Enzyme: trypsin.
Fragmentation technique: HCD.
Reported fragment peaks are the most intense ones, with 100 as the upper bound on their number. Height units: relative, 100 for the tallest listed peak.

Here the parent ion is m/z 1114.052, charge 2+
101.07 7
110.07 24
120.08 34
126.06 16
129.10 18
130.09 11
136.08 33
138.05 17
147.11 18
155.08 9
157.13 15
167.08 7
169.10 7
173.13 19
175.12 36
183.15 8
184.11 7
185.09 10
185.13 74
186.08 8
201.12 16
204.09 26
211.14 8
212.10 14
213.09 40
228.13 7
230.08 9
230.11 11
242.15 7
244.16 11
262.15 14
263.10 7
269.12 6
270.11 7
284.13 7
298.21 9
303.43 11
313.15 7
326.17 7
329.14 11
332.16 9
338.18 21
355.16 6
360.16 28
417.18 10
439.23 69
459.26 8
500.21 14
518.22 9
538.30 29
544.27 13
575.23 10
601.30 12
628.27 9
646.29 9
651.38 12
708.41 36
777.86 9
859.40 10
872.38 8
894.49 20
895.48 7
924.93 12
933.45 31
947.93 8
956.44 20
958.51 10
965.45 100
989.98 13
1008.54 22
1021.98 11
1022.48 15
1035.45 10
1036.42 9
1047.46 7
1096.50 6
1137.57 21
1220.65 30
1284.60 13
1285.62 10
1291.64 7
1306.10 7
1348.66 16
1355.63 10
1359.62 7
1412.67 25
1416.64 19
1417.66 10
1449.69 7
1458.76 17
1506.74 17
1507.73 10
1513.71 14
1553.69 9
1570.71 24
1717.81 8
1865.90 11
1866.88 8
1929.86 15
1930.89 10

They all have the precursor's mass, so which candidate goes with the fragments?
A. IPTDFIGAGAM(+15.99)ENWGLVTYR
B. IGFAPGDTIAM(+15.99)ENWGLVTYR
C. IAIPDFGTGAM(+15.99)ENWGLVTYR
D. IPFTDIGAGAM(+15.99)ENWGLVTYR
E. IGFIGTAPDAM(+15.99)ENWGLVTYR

C = IAIPDFGTGAM(+15.99)ENWGLVTYR. Matched ions (b and y): 13 for A, 11 for B, 21 for C, 14 for D and 11 for E.

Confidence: near certain, 99%
Fragment annotation:
m/z 120.08: immonium F
m/z 136.08: immonium Y
m/z 157.13: a2
m/z 173.13: int VT-CO
m/z 175.12: y1
m/z 183.15: int IP-CO
m/z 185.09: int PD-CO
m/z 185.13: b2
m/z 201.12: int VT
m/z 211.14: int IP
m/z 212.10: int TGA-H2O
m/z 213.09: int PD
m/z 230.11: int TGA
m/z 263.10: int DF
m/z 298.21: b3
m/z 326.17: int IPD
m/z 338.18: y2
m/z 360.16: int PDF
m/z 417.18: int PDFG
m/z 439.23: y3
m/z 518.22: int PDFGT
m/z 538.30: y4
m/z 651.38: y5
m/z 708.41: y6
m/z 859.40: y15(2+)
m/z 894.49: y7
m/z 956.44: y17-H2O(2+)
m/z 965.45: y17(2+)
m/z 1008.54: y8
m/z 1021.98: y18(2+)
m/z 1022.48: y18(2+) M+1
m/z 1137.57: y9
m/z 1284.60: y10
m/z 1291.64: y11-CH4SO
m/z 1348.66: y12-CH4SO
m/z 1355.63: y11
m/z 1412.67: y12
m/z 1506.74: y14-CH4SO
m/z 1513.71: y13
m/z 1553.69: y14-NH3
m/z 1570.71: y14
m/z 1717.81: y15
m/z 1929.86: y17